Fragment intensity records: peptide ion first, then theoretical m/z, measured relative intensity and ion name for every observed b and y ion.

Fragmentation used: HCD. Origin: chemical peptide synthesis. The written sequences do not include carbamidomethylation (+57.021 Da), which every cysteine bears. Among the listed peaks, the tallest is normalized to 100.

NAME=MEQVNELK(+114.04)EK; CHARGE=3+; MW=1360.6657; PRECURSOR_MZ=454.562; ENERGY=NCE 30
147.113 (rel. 11.0) y1
259.650 (rel. 1.0) y3^2+
261.090 (rel. 24.0) b2
276.155 (rel. 22.0) y2
316.192 (rel. 3.0) y4^2+
389.149 (rel. 50.0) b3
437.735 (rel. 3.0) y6^2+
487.269 (rel. 2.0) y7^2+
488.217 (rel. 17.0) b4
518.293 (rel. 100.0) y3
551.299 (rel. 2.0) y8^2+
602.260 (rel. 9.0) b5
631.377 (rel. 37.0) y4
731.303 (rel. 13.0) b6
760.420 (rel. 16.0) y5
874.463 (rel. 12.0) y6
973.531 (rel. 4.0) y7
$$$$

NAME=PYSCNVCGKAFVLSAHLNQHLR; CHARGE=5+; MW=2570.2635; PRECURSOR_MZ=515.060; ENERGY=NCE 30
175.119 (rel. 19.0) y1
261.123 (rel. 19.0) b2
288.203 (rel. 15.0) y2
306.507 (rel. 6.0) y7^3+
348.155 (rel. 14.0) b3
359.197 (rel. 5.0) y9^3+
390.727 (rel. 9.0) y6^2+
396.891 (rel. 5.0) y10^3+
425.262 (rel. 18.0) y3
459.257 (rel. 66.0) y7^2+
494.775 (rel. 26.0) y8^2+
508.186 (rel. 10.0) b4
538.291 (rel. 100.0) y9^2+
553.320 (rel. 5.0) y4
569.244 (rel. 22.0) b10^2+
594.833 (rel. 84.0) y10^2+
617.665 (rel. 79.0) y16^3+
622.229 (rel. 29.0) b5
642.779 (rel. 19.0) b11^2+
644.368 (rel. 32.0) y11^2+
650.688 (rel. 10.0) y17^3+
667.363 (rel. 48.0) y5
688.702 (rel. 15.0) y18^3+
717.902 (rel. 24.0) y12^2+
721.297 (rel. 18.0) b6
742.046 (rel. 15.0) y19^3+
753.420 (rel. 39.0) y13^2+
771.056 (rel. 14.0) y20^3+
780.448 (rel. 44.0) y6
817.468 (rel. 6.0) y14^2+
845.979 (rel. 4.0) y15^2+
881.328 (rel. 4.0) b7
917.506 (rel. 16.0) y7
925.994 (rel. 10.0) y16^2+
988.544 (rel. 9.0) y8
1075.576 (rel. 12.0) y9
$$$$

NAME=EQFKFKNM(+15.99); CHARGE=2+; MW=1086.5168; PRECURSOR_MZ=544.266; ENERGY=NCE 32
166.053 (rel. 52.0) y1
258.108 (rel. 68.0) b2
280.096 (rel. 78.0) y2
342.181 (rel. 12.0) y5^2+
408.191 (rel. 44.0) y3
415.715 (rel. 20.0) y6^2+
555.260 (rel. 100.0) y4
680.340 (rel. 12.0) b5
683.354 (rel. 56.0) y5
808.435 (rel. 9.0) b6
830.423 (rel. 97.0) y6
$$$$

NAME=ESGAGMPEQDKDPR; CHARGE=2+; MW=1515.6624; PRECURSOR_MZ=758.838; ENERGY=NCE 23
272.172 (rel. 100.0) y2
387.199 (rel. 1.0) y3
492.741 (rel. 2.0) y8^2+
515.294 (rel. 2.0) y4
533.202 (rel. 4.0) b6
586.772 (rel. 2.0) y10^2+
650.801 (rel. 2.0) y12^2+
694.317 (rel. 3.0) y13^2+
984.474 (rel. 16.0) y8
1002.383 (rel. 1.0) b10
1245.505 (rel. 80.0) b12
$$$$

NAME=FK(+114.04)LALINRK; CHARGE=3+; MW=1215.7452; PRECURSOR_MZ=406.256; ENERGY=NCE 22
147.113 (rel. 6.0) y1
209.132 (rel. 3.0) y3^2+
265.674 (rel. 25.0) y4^2+
287.671 (rel. 4.0) b4^2+
303.214 (rel. 3.0) y2
322.216 (rel. 18.0) y5^2+
357.735 (rel. 10.0) y6^2+
390.214 (rel. 14.0) b2
414.277 (rel. 69.0) y7^2+
417.257 (rel. 100.0) y3
503.298 (rel. 12.0) b3
530.341 (rel. 82.0) y4
535.346 (rel. 35.0) y8^2+
574.335 (rel. 47.0) b4
643.425 (rel. 34.0) y5
687.419 (rel. 57.0) b5
714.462 (rel. 14.0) y6
800.503 (rel. 3.0) b6
827.546 (rel. 9.0) y7
$$$$

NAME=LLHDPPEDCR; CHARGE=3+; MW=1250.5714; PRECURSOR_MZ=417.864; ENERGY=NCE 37
175.119 (rel. 17.0) y1
240.134 (rel. 9.0) b4^2+
288.661 (rel. 3.0) b5^2+
335.150 (rel. 100.0) y2
338.640 (rel. 3.0) y5^2+
364.234 (rel. 9.0) b3
387.166 (rel. 2.0) y6^2+
450.177 (rel. 20.0) y3
479.261 (rel. 18.0) b4
576.314 (rel. 13.0) b5
579.219 (rel. 21.0) y4
676.272 (rel. 15.0) y5
773.325 (rel. 15.0) y6
$$$$

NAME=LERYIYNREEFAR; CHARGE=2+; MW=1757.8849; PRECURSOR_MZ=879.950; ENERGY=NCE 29
175.119 (rel. 24.0) y1
246.156 (rel. 6.0) y2
393.224 (rel. 30.0) y3
399.235 (rel. 22.0) b3
522.267 (rel. 30.0) y4
554.799 (rel. 4.0) b8^2+
562.298 (rel. 4.0) b4
619.320 (rel. 4.0) b9^2+
651.310 (rel. 10.0) y5
680.836 (rel. 20.0) y10^2+
683.841 (rel. 8.0) b10^2+
758.886 (rel. 100.0) y11^2+
792.894 (rel. 28.0) b12^2+
807.411 (rel. 12.0) y6
823.408 (rel. 4.0) y12^2+
838.446 (rel. 4.0) b6
952.489 (rel. 16.0) b7
1108.590 (rel. 20.0) b8
1197.601 (rel. 4.0) y9
1237.632 (rel. 10.0) b9
1360.664 (rel. 10.0) y10
1366.675 (rel. 6.0) b10
1584.781 (rel. 8.0) b12
$$$$

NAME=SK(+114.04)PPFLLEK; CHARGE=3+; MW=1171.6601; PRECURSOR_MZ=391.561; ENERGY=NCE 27
147.113 (rel. 58.0) y1
214.119 (rel. 11.0) b3^2+
262.645 (rel. 9.0) b4^2+
276.155 (rel. 38.0) y2
330.177 (rel. 38.0) b2
373.726 (rel. 29.0) y6^2+
389.239 (rel. 81.0) y3
422.252 (rel. 100.0) y7^2+
427.230 (rel. 14.0) b3
502.324 (rel. 87.0) y4
524.283 (rel. 21.0) b4
649.392 (rel. 30.0) y5
671.351 (rel. 41.0) b5
746.445 (rel. 88.0) y6
843.497 (rel. 34.0) y7
$$$$

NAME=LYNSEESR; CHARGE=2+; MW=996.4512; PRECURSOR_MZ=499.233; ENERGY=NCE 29
175.119 (rel. 2.0) y1
262.151 (rel. 7.0) y2
277.155 (rel. 13.0) b2
391.194 (rel. 7.0) y3
442.691 (rel. 2.0) y7^2+
520.236 (rel. 6.0) y4
607.268 (rel. 25.0) y5
721.311 (rel. 100.0) y6
884.374 (rel. 29.0) y7
$$$$

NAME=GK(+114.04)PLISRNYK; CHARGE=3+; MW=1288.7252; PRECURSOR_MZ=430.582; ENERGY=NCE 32
147.113 (rel. 4.0) y1
300.167 (rel. 6.0) b2
310.176 (rel. 2.0) y2
390.722 (rel. 4.0) y6^2+
424.219 (rel. 1.0) y3
447.264 (rel. 6.0) y7^2+
495.790 (rel. 100.0) y8^2+
510.303 (rel. 1.0) b4
580.320 (rel. 2.0) y4
667.352 (rel. 22.0) y5
780.436 (rel. 48.0) y6
893.520 (rel. 25.0) y7
990.573 (rel. 7.0) y8
$$$$

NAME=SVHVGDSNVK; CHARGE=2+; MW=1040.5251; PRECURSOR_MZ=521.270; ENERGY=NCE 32
147.113 (rel. 18.0) y1
187.108 (rel. 2.0) b2
246.181 (rel. 7.0) y2
324.167 (rel. 43.0) b3
423.235 (rel. 10.0) b4
428.220 (rel. 100.0) y8^2+
447.256 (rel. 10.0) y4
477.754 (rel. 3.0) y9^2+
562.283 (rel. 1.0) y5
595.283 (rel. 6.0) b6
619.305 (rel. 38.0) y6
682.315 (rel. 4.0) b7
718.373 (rel. 35.0) y7
796.358 (rel. 21.0) b8
855.432 (rel. 16.0) y8
895.427 (rel. 6.0) b9
$$$$

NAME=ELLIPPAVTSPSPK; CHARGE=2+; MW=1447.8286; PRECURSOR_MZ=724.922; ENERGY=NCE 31
243.134 (rel. 36.0) b2
244.166 (rel. 2.0) y2
356.218 (rel. 33.0) b3
428.250 (rel. 3.0) y4
442.248 (rel. 5.0) y9^2+
469.302 (rel. 2.0) b4
490.774 (rel. 40.0) y10^2+
515.282 (rel. 2.0) y5
616.330 (rel. 3.0) y6
715.398 (rel. 1.0) y7
786.436 (rel. 2.0) y8
883.488 (rel. 10.0) y9
980.541 (rel. 100.0) y10
1093.625 (rel. 6.0) y11
1206.709 (rel. 2.0) y12
$$$$